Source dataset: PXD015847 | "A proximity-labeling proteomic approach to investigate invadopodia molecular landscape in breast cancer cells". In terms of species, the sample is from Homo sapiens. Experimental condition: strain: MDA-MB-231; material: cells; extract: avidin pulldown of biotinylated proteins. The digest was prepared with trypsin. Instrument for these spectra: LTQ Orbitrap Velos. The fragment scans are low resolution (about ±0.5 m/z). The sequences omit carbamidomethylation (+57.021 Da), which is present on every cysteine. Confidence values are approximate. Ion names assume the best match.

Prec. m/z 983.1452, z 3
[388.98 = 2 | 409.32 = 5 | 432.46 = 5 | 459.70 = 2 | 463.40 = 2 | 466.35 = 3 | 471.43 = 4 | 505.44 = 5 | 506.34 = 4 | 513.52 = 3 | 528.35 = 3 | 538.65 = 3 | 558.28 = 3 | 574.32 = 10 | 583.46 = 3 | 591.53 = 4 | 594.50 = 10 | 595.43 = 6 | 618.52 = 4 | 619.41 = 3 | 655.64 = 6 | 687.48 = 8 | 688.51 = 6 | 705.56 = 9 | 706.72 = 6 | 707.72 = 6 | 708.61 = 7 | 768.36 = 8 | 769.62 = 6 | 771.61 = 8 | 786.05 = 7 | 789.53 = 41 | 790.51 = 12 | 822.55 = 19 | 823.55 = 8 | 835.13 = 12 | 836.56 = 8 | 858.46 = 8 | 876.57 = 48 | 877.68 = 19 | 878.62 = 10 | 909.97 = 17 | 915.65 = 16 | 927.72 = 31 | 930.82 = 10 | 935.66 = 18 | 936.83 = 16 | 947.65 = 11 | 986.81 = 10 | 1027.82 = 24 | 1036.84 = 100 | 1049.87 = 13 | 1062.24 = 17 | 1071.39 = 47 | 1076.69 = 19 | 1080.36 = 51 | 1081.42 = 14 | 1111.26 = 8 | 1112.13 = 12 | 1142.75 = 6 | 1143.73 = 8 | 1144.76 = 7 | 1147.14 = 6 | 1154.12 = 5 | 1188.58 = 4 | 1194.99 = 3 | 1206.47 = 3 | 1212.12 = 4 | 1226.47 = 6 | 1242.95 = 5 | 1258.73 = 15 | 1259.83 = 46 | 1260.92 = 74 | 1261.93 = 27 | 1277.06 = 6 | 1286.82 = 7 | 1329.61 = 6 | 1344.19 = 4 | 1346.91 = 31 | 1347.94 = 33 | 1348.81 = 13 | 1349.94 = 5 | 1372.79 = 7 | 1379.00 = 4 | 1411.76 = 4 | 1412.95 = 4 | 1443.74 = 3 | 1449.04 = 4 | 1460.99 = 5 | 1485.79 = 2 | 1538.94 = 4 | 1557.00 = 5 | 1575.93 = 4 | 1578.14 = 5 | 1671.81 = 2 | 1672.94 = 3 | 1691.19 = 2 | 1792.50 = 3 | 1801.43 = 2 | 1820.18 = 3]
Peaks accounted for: [(432.46, "y4"), (789.53, "y7 +PME"), (876.57, "y8 +S"), (1076.69, "y10 +VT"), (1147.14, "y19^2"), (1411.76, "b11"), (1671.81, "b13 +ME"), (836.56, "b13^2"), (1036.84, "b17^2"), (1080.36, "b18^2 +S"), (1258.73, "b21^2 +PME"), (858.46, "y8-H2O"), (927.72, "b15-H2O^2"), (1027.82, "b17-H2O^2"), (1071.39, "b18-H2O^2"), (771.61, "y7-H2O or b12^2"), (790.51, "y7+i"), (877.68, "y8+i"), (1412.95, "b11+i"), (1672.94, "b13+i")]
Possible sequences:
#1 GQPLCVLSAMK[+226.0776]METVVTSPMEGTVR: 0.30
Neutral mass: 2946.414 Da